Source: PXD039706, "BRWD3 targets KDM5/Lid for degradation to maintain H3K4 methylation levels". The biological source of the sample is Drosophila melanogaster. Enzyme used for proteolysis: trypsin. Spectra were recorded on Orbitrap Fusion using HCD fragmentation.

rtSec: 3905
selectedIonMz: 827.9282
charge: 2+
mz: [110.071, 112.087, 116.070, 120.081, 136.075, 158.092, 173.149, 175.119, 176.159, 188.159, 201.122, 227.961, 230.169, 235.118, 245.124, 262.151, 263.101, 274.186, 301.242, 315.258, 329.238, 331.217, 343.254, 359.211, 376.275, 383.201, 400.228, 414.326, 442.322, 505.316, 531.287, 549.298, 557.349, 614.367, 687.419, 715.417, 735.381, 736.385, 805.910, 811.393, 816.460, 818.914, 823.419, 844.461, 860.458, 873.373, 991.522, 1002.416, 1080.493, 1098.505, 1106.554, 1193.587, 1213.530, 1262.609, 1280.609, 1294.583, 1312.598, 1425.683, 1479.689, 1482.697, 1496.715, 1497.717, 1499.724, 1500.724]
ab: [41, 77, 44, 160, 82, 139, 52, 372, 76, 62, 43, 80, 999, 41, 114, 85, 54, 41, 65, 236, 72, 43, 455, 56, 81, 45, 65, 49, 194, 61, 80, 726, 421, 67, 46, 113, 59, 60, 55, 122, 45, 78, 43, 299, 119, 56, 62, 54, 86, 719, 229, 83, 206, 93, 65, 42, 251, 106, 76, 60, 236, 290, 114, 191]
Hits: {"(+229.16)-LVDGTEFDSSLSR": "near certain, 99%"}
Molecular formula: C68[13C]4H116N17[15N]O26 | Mass error: +0.3 ppm | Matched intensity: 73% | Backbone bonds with an ion: 12 of 12 | Species: Drosophila melanogaster
Peak assignments: 112.09 is immonium R-NH3, 120.08 is immonium F, 158.09 is y1-NH3, 175.12 is y1, 201.12 is int(SL), 230.17 is intact tag, 245.12 is y2-NH3, 262.15 is y2, 263.10 is int(FD), 315.26 is a1, 343.25 is b1, 414.33 is a2, 442.32 is b2, 531.29 is y5-H2O, 549.30 is y5, 557.35 is b3, 614.37 is b4, 687.42 is a5, 715.42 is b5, 811.39 is y7, 816.46 is a6, 818.91 is parent-H2O++, 844.46 is b6, 991.52 is b7, 1080.49 is y10-H2O, 1098.51 is y10, 1106.55 is b8, 1193.59 is b9, 1213.53 is y11, 1262.61 is b10-H2O, 1280.61 is b10, 1294.58 is y12-H2O, 1312.60 is y12